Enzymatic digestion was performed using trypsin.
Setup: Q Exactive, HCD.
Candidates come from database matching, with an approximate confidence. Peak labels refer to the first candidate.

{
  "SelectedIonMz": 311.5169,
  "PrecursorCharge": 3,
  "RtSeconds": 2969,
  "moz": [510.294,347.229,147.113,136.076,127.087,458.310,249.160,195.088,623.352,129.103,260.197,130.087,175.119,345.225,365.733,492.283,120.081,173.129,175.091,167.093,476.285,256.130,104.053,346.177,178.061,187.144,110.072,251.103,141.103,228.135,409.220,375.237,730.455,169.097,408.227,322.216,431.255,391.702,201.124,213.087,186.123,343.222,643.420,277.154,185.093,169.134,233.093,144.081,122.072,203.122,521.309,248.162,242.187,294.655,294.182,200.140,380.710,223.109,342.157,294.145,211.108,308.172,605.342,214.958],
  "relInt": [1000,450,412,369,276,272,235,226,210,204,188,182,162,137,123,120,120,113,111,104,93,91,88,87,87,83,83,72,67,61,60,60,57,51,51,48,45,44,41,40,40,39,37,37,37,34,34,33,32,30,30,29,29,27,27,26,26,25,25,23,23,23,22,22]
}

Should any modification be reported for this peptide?
Yes. Reportable: carbamidomethylation on K4.

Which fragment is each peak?
175.12 y1, 345.23 y3, 458.31 y4, 643.42 y5, 322.22 y5^2+, 730.46 y6, 365.73 y6^2+, 431.26 y7^2+, 175.09 a2, 104.05 imm M

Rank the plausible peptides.
AMSK[Carbamidomethyl]LGLR (confidence 90%)